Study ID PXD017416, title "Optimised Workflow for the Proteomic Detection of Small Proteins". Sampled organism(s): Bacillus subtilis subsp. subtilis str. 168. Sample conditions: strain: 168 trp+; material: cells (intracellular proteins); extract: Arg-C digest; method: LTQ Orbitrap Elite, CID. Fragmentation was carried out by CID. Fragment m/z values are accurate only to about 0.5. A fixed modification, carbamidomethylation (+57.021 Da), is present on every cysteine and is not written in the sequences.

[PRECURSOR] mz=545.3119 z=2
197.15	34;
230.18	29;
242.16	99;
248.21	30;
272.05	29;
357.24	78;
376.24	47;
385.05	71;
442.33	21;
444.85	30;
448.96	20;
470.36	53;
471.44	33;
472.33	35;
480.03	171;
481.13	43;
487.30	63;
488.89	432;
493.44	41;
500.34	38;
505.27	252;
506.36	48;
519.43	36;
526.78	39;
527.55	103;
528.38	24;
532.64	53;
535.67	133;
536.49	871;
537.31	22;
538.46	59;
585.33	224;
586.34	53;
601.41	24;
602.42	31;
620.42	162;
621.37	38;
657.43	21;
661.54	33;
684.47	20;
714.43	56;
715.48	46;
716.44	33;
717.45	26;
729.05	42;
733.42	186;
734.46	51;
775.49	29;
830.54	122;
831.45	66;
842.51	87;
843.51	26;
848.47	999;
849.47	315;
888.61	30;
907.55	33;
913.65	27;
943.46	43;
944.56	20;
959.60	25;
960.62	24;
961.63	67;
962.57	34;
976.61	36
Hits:
* IKDIDEKTK, firm
Modified residues: none
Theoretical neutral mass: 1088.6077 Da
Matched intensity: 77%
Backbone bonds with an ion: 8 of 8
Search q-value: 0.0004
What each peak is:
- 230.18: y2-H2O
- 242.16: b2
- 248.21: y2
- 357.24: b3
- 376.24: y3
- 442.33: a4
- 470.36: b4
- 480.03: y8-H2O++
- 487.30: y4-H2O
- 488.89: y8++
- 505.27: y4
- 506.36: y4 iso1
- 536.49: p-H2O++
- 585.33: b5
- 586.34: b5 iso1
- 602.42: y5-H2O
- 620.42: y5
- 621.37: y5 iso1
- 714.43: b6
- 733.42: y6
- 734.46: y6 iso1
- 830.54: y7-H2O
- 842.51: b7
- 843.51: b7 iso1
- 848.47: y7
- 849.47: y7 iso1
- 943.46: b8
- 944.56: b8 iso1
- 959.60: y8-NH3
- 976.61: y8